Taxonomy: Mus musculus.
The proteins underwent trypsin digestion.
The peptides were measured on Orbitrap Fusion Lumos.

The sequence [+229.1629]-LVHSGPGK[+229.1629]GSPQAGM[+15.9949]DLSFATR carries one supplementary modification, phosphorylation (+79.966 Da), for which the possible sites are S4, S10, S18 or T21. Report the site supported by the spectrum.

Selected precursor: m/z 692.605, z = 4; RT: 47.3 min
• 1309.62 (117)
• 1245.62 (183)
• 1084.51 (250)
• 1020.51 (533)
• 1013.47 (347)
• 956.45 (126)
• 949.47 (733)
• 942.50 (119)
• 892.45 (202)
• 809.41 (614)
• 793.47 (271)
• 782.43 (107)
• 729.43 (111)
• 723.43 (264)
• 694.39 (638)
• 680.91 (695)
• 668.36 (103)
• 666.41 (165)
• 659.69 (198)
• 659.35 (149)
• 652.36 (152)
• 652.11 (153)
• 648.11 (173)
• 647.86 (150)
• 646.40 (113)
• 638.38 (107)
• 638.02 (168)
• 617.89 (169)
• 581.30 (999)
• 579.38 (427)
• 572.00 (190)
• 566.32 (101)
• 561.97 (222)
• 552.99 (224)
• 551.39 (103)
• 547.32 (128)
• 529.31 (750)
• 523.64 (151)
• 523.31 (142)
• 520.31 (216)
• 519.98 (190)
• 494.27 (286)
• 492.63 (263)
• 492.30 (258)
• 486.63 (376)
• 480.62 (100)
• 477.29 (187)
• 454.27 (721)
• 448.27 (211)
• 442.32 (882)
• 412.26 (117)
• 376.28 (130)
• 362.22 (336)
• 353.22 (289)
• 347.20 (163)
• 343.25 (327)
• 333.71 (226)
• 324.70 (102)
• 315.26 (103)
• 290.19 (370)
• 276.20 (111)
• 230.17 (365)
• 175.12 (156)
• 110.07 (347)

The site of modification is S10; the peptide is [+229.1629]-LVHSGPGK[+229.1629]GS[+79.9663]PQAGM[+15.9949]DLSFATR. Judged by b4 2+ at 333.71, b5 2+ at 362.22 and b5 at 723.43, the fit is to S10 and not to S4. Fits S10, not S18: y5 at 581.30, y6 at 694.39 and y7 at 809.41. Judged by y5 at 581.30, y6 at 694.39 and y7 at 809.41, the fit is to S10 and not to T21.

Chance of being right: 0.99
Fragment assignments: H immonium at 110.07, y1 at 175.12, tag ion at 230.17, b3 2+ at 290.19, a1 at 315.26, b4-H2O 2+ at 324.70, b4 2+ at 333.71, b1 at 343.25, y3 at 347.20, b5-H2O 2+ at 353.22, b5 2+ at 362.22, b8 3+ at 412.26, b2 at 442.32, y4 at 494.27, a3 at 551.39, b12 3+ at 561.97, b3 at 579.38, y5 at 581.30, b8 2+ at 617.89, b9 2+ at 646.40, b4 at 666.41, b10-H3PO4 2+ at 680.91, y6 at 694.39, b5 at 723.43, b11-H3PO4 2+ at 729.43, b12-H3PO4 2+ at 793.47, y7 at 809.41, y8-CH4SO at 892.45, y9-CH4SO at 949.47, y8 at 956.45, y9 at 1013.47, y10-CH4SO at 1020.51, y10 at 1084.51, y12-CH4SO at 1245.62, y12 at 1309.62